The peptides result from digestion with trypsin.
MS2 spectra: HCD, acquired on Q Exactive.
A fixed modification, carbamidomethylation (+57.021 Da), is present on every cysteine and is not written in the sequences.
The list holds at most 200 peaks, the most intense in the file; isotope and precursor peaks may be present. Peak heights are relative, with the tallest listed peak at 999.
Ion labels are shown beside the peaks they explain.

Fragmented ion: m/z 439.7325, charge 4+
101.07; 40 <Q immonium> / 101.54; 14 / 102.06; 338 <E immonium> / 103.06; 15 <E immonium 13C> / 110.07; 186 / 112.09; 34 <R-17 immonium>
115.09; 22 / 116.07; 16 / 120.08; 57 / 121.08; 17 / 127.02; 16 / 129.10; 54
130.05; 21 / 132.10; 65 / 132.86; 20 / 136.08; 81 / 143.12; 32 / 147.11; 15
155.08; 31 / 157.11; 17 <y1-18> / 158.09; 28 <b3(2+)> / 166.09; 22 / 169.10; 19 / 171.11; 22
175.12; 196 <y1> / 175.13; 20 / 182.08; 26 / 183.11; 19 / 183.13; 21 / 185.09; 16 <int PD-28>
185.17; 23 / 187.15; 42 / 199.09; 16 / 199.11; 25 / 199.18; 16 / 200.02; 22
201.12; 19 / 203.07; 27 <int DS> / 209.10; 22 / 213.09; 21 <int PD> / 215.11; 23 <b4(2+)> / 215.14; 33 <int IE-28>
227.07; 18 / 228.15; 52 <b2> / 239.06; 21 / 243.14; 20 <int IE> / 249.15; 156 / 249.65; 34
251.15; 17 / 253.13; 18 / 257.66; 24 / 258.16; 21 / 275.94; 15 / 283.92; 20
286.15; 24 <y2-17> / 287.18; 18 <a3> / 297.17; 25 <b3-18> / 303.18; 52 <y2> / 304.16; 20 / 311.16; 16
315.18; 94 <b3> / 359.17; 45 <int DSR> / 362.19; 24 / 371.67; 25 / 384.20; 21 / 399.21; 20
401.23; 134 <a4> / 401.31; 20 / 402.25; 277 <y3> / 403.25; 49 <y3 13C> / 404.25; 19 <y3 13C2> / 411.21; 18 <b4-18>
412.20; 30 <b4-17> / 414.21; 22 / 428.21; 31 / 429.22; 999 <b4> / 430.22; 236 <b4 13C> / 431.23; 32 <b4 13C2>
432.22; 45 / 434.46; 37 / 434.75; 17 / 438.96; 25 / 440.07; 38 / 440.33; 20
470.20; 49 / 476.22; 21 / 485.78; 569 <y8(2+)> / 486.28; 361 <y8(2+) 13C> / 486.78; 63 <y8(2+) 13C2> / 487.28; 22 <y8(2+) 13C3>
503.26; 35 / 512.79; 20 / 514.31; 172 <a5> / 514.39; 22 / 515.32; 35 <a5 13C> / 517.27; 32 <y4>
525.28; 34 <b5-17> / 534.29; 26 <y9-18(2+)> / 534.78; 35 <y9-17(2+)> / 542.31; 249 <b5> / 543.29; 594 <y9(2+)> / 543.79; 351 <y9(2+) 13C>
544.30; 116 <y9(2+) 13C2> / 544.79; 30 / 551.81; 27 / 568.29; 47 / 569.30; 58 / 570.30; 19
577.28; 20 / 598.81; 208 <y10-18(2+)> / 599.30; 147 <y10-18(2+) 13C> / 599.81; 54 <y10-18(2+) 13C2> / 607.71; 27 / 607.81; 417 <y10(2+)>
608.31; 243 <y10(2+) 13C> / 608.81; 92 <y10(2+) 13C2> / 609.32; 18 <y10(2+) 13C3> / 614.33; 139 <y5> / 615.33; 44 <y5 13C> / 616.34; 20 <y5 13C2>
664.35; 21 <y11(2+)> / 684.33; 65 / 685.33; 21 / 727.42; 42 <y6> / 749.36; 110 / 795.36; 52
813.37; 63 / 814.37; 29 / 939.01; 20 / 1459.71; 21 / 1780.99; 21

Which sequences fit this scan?
RASNIEDSRIPDVQR
Chance of being right: 99%

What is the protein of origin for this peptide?
Uncharacterized protein (AXG93_938s1040, A0A176VRJ9), residues 654 to 668 (not unique: other genes encoding it, 1).